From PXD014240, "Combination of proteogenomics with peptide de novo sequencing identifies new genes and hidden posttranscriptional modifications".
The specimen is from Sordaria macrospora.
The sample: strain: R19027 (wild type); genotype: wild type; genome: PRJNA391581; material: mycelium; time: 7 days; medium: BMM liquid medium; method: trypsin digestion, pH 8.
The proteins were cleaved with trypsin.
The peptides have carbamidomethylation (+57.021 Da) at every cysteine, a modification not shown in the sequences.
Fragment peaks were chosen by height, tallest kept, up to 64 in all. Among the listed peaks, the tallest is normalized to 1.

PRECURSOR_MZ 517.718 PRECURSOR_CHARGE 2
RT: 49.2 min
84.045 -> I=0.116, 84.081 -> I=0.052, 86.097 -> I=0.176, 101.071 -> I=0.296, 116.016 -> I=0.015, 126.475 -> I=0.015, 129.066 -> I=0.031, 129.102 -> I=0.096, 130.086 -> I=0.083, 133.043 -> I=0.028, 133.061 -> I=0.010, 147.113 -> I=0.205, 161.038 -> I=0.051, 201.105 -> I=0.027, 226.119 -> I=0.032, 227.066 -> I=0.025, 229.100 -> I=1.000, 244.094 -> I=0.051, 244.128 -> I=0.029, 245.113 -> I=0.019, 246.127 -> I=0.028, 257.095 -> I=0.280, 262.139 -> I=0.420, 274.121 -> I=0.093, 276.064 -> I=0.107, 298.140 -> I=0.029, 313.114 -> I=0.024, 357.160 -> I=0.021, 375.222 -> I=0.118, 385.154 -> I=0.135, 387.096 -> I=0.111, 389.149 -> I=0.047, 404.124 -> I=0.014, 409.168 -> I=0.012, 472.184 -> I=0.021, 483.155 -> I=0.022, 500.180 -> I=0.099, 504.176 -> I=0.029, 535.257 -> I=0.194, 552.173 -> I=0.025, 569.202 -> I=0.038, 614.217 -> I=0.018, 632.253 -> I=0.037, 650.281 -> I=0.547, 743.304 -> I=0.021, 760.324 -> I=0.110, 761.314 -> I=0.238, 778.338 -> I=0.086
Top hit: CLQ[Ammonia-loss]DCIDK
Estimated confidence: tentative
Precursor neutral mass: 1033.421 Da
Identified fragments:
84.081 immonium K-NH3
86.097 immonium L/I
129.102 y1-H2O
130.086 y1-NH3
133.043 a1
147.113 y1
227.066 int(Q[Ammonia-loss]D)
244.128 y2-H2O
245.113 y2-NH3
246.127 a2
262.139 y2
274.121 b2
276.064 int(DC)
357.160 a3
375.222 y3
385.154 b3
387.096 int(Q[Ammonia-loss]DC)
389.149 int(DCI)
472.184 a4
483.155 b4-NH3
500.180 b4
504.176 int(DCID)
535.257 y4
650.281 y5
743.304 y6-H2O
761.314 y6